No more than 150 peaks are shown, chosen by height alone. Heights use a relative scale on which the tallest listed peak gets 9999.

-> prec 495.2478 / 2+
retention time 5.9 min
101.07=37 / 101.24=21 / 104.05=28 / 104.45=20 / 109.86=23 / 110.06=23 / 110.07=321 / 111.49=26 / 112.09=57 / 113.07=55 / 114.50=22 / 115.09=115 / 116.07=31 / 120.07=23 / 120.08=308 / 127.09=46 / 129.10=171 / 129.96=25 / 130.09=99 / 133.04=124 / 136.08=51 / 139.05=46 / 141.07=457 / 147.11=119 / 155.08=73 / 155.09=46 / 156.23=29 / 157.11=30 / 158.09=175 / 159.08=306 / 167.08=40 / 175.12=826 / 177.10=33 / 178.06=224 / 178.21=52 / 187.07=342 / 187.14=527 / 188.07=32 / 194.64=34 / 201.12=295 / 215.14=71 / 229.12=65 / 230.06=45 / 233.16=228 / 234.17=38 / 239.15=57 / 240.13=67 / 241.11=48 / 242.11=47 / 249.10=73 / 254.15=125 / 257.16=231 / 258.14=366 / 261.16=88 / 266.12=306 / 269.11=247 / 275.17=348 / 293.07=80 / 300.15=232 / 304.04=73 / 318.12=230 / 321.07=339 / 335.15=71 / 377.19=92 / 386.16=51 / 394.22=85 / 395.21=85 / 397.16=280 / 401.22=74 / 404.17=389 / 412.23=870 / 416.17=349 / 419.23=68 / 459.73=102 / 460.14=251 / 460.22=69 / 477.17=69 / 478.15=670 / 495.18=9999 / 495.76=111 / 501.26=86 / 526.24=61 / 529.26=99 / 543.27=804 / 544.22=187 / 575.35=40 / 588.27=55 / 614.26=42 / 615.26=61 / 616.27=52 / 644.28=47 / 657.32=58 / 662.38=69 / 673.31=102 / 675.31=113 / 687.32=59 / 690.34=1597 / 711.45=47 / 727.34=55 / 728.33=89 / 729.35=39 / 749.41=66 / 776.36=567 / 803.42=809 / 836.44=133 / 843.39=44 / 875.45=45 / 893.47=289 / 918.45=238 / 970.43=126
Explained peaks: [(690.34, "y5"), (412.23, "y3"), (803.42, "y6"), (543.27, "y4"), (258.14, "y2-NH3"), (416.17, "int(FMH)"), (275.17, "y2"), (187.07, "b2"), (110.07, "Imm-H"), (120.08, "Imm-F"), (159.08, "a2"), (397.16, "int(MHQ)"), (918.45, "y7"), (300.15, "b3"), (257.16, "y2-H2O"), (129.10, "y1-H2O"), (147.11, "y1"), (673.31, "y5-NH3"), (459.73, "y7(2+)"), (130.09, "y1-NH3"), (529.26, "int(LFMH)"), (394.22, "y3-H2O"), (395.21, "y3-NH3"), (526.24, "y4-NH3"), (843.39, "b7"), (101.07, "Imm-Q"), (188.07, "b2 isotope"), (104.05, "Imm-M")]
Match: ADLFMHQK 99%
Formula: C44H68N12O12S
Monoisotopic mass: 988.4800 Da
Mass error: +1.0 ppm
Backbone bonds with an ion: 7 of 7
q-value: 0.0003
Neutral mass: 988.481 Da

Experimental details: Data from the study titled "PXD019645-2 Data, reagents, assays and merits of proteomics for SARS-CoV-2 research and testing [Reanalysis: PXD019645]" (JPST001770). Protease: trypsin. Instrument of acquisition: Orbitrap Fusion Lumos.